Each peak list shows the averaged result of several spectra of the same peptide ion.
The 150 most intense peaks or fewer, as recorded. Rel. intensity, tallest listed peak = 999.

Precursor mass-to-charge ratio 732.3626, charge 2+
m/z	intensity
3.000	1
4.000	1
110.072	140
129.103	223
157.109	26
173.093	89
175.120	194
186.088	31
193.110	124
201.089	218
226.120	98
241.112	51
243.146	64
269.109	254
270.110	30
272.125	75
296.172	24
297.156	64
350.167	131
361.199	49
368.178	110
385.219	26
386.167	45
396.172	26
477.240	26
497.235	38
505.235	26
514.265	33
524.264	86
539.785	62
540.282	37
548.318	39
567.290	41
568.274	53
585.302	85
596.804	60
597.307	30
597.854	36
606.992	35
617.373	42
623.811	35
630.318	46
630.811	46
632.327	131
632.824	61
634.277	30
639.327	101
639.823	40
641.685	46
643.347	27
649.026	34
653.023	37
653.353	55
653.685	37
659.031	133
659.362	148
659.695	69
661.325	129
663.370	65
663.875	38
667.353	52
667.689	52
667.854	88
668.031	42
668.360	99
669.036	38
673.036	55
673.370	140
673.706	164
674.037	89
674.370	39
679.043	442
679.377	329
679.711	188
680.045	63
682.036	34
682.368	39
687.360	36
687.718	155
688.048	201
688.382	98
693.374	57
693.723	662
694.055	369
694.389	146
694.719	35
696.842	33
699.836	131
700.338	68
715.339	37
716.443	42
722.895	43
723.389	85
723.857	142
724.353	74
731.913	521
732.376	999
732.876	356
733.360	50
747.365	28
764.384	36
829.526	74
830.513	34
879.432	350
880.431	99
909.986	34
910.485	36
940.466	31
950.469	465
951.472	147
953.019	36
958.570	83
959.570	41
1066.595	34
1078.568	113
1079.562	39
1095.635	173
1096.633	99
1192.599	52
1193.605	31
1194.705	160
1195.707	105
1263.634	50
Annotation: 361.20 [y2 +RW]; 524.26 [y3 +Y]; 661.33 [y4 +H]; 879.43 [y6 +FA]; 950.47 [y7 +A]; 1078.57 [y8 +K]; 539.79 [y8²⁺]; 1192.60 [y9 +N]; 596.80 [y9²⁺]; 1263.63 [y10 +A]; 632.33 [y10²⁺]; 696.84 [y11²⁺ +E]; 201.09 [b2 +AE]; 272.13 [b3 +A]; 386.17 [b4 +N]; 514.27 [b5 +K]; 585.30 [b6 +A]; 940.47 [b9 +FAH]; 630.32 [b11²⁺ +YR]; 623.81 [y10-NH3²⁺]; 497.24 [b5-NH3]; 567.29 [b6-H2O]; 568.27 [b6-NH3]; 715.34 [b7-NH3]; 173.09 [a2]; 723.86 [prec-NH3²⁺]; 732.38 [prec²⁺]; 385.22 [internal-ANKA]; 110.07 [imm(H)]; 540.28 [y8²⁺ 13C]; 597.31 [y9²⁺ 13C]; 630.81 [b11²⁺ 13C]; 632.82 [y10²⁺ 13C]; 724.35 [prec-NH3²⁺ 13C]; 732.88 [prec²⁺ 13C]; 880.43 [y6 13C]; 951.47 [y7 13C]; 1079.56 [y8 13C]; 1193.61 [y9 13C]
Assignment: AEANKAFAHYRW [0.99]
Mods: none; Order not fixed by the main ion series: F7-A8

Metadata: Derived from Escherichia coli. The experiment used HCD for fragmentation.